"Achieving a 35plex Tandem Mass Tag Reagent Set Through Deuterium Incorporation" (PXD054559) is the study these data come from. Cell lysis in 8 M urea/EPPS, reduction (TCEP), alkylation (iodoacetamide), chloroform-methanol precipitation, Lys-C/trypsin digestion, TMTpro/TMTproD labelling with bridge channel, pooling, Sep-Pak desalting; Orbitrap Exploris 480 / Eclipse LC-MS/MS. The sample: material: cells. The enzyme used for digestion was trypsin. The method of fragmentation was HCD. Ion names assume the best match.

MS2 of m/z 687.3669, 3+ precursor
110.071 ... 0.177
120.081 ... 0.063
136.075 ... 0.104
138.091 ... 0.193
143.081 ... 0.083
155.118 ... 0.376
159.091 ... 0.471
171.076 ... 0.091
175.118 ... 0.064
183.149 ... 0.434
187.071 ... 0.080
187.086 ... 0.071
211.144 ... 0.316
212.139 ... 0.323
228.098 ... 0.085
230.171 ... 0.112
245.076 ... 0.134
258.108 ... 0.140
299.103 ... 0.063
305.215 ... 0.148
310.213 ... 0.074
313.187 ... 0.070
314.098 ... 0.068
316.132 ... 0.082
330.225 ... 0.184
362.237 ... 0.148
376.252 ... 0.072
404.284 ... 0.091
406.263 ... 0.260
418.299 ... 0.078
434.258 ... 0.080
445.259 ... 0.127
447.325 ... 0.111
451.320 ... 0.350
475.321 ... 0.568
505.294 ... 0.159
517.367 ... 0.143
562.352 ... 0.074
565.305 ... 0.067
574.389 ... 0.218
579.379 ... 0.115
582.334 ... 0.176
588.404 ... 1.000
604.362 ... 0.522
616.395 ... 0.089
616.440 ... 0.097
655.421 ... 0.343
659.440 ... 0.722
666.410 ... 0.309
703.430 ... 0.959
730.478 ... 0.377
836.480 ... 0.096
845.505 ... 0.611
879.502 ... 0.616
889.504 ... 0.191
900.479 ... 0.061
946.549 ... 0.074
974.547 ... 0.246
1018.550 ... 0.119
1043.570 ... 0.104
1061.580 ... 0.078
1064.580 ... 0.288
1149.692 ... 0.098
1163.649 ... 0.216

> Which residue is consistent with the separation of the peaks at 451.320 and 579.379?
They sit 128.059 apart, and that matches glutamine (Q) (residue mass 128.059).

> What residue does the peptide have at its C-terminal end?
It is lysine (K).

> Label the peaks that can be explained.
* 159.091 = imm(W)
* 305.215 = tag ion
* 406.263 = a1
* 434.258 = b1
* 451.320 = y1
* 505.294 = b2
* 562.352 = y2-17
* 579.379 = y2
* 604.362 = b3
* 666.410 = y3
* 703.430 = b4
* 836.480 = y5-64
* 889.504 = b5
* 900.479 = y5
* 1018.550 = b6

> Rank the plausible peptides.
[TMTpro]-EAVVWEAASM[Oxidation]SQK[TMTpro]
Probability: 90%
Alternatives: nothing close

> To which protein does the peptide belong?
Nucleolar protein 6 (NOL6, Q9H6R4), residues 599 to 611.

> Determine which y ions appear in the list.
y1, y2, y3 and y5.

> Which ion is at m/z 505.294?
The annotation at m/z 505.294 is b2, which stands for the first 2 residues (EA), charge 1+.